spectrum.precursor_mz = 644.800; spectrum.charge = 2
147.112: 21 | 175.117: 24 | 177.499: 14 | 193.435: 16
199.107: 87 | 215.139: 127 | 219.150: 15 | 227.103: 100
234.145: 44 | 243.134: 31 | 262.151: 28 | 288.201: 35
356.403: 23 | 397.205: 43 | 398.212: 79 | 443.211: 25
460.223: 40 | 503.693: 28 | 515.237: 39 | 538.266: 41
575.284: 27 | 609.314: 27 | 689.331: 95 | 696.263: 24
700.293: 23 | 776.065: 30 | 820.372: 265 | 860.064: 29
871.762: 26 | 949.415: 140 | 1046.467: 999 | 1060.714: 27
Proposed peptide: LEPEMNNQASR - very strong
Elemental formula: C51H85N17O20S
Bonds covered: 7 of 10
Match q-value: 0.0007
From protein: Spectrin beta chain, non-erythrocytic 1 (SPTBN1, Q01082)
Protein's organism: Homo sapiens
Measured neutral mass: 1287.585 Da
Peptide ends: one end was not made by the enzyme
Matched peaks: 175.117 is y1; 199.107 is EP-CO internal; 215.139 is a2; 227.103 is EP internal; 243.134 is b2; 262.151 is y2; 575.284 is y5; 689.331 is y6; 820.372 is y7; 949.415 is y8; 1046.467 is y9

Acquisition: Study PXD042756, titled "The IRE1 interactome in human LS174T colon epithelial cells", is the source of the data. The specimen is from Homo sapiens. Experimental condition: strain: LS174T; material: colon epithelial cell line. Protease used: trypsin. The data come from Q Exactive. Fragments with a clear isotope pattern were recalculated as singly charged ions.